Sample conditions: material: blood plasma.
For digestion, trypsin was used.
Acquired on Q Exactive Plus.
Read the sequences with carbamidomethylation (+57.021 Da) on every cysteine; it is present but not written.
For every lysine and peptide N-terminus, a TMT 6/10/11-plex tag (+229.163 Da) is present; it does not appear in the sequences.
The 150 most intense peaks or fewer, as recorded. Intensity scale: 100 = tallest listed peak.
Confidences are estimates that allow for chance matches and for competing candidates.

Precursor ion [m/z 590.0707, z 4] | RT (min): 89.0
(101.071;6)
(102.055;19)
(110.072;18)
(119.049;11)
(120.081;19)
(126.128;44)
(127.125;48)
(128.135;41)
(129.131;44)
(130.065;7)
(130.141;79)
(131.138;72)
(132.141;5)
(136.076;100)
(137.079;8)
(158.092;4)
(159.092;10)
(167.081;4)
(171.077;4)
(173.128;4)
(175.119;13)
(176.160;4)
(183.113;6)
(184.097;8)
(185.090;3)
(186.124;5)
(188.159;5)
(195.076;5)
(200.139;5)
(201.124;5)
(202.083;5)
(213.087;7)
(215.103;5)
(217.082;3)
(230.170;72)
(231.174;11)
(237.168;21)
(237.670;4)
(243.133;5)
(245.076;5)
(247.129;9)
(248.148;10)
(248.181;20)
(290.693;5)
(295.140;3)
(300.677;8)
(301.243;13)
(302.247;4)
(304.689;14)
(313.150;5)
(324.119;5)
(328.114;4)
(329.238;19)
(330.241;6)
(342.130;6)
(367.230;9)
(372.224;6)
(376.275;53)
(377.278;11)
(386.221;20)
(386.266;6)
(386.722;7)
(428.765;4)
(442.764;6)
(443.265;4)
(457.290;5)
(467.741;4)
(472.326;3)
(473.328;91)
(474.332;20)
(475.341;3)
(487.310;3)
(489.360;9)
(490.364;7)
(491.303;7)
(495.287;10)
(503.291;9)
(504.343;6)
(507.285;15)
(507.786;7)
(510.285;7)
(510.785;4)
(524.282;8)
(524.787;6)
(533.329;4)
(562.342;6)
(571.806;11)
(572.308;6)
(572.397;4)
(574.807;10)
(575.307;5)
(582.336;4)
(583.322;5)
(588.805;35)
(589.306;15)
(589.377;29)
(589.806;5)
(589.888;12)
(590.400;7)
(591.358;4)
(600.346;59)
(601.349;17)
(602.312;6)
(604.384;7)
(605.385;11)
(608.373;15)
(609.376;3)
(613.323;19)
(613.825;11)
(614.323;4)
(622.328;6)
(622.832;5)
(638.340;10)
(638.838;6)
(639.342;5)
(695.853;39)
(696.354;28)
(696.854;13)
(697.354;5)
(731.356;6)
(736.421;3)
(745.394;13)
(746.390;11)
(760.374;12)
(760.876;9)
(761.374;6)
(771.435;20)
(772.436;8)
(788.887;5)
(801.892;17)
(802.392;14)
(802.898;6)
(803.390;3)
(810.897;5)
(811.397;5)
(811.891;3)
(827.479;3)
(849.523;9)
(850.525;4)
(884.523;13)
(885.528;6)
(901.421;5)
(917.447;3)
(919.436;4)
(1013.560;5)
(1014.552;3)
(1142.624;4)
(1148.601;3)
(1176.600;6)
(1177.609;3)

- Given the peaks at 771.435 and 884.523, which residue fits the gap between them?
  Difference 113.088, in line with leucine or isoleucine (L/I) (residue mass 113.084).

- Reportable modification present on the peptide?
  None.

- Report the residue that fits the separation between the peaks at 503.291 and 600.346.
  Gap: 97.055 | Match: proline (P) | Residue mass: 97.053

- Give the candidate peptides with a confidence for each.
  HQLYIEETVTSNIPTNLR
ID confidence: high

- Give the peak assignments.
  101.071,immonium Q
102.055,immonium E
110.072,immonium H
126.128,reporter ion
127.125,reporter ion
128.135,reporter ion
129.131,reporter ion
130.141,reporter ion
131.138,reporter ion
132.141,reporter ion 13C
136.076,immonium Y
137.079,immonium Y 13C
158.092,y1-NH3
175.119,y1
230.170,tag ion
231.174,tag ion 13C
248.148,b2^2
295.140,internal PTN-H2O
300.677,y5^2
304.689,b3^2
313.150,internal PTN
367.230,b1
386.221,b4^2
386.722,b4^2 13C
442.764,b5^2
443.265,b5^2 13C
495.287,b2
503.291,y4
507.285,b6^2
507.786,b6^2 13C
571.806,b7^2
572.308,b7^2 13C
582.336,y5-H2O
583.322,y5-NH3
600.346,y5
601.349,y5 13C
608.373,b3
609.376,b3 13C
613.323,b8-H2O^2
613.825,b8-H2O^2 13C
614.323,b8-H2O^2 13C2
622.328,b8^2
622.832,b8^2 13C
771.435,b4
772.436,b4 13C
827.479,y7
884.523,b5
885.528,b5 13C
1013.560,b6

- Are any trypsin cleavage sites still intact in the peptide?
  Missed sites: 0.

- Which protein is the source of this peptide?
  Fibrinogen beta chain (A0A8C0RFP0), residues 183 to 200; it is shared, with other genes numbering 2.

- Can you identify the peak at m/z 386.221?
  The signal at m/z 386.221 is annotated b4^2: the first 4 residues (HQLY), charge 2+.